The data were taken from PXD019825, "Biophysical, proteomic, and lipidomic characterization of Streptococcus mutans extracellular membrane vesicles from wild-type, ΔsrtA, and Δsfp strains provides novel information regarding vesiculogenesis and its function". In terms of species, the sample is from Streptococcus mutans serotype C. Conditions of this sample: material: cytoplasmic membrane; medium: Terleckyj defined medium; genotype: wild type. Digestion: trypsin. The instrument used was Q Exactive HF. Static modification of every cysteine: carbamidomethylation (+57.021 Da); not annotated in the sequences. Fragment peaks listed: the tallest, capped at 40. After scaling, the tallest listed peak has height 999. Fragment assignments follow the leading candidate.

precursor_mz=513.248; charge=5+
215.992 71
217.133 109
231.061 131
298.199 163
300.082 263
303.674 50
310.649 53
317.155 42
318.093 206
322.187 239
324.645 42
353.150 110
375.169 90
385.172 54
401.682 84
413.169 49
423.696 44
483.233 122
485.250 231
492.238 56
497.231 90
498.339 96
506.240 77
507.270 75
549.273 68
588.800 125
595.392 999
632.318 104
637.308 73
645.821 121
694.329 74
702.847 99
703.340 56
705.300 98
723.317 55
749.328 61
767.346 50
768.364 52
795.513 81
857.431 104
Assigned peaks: y2 at 322.187 | b6-H2O++ at 324.645 | b7-H2O++ at 375.169 | b8-H2O++ at 423.696 | internal HTPF at 483.233 | y3 at 485.250 | b9-H2O++ at 497.231 | b9++ at 506.240 | y7++ at 507.270 | y8++ at 588.800 | y4 at 632.318 | y9-NH3++ at 637.308 | y9++ at 645.821 | y10-NH3++ at 694.329 | y10++ at 702.847 | b7-H2O at 749.328 | b7 at 767.346 | y6 at 857.431
Proposed sequence: EEGGRHTPFFNNYRPQFYFR
Reliability: 99%
Modified residues: none; Molecular formula: C119H160N34O31; Explained intensity: 38%; Bonds covered: 10 of 19; Observed mass: 2561.204 Da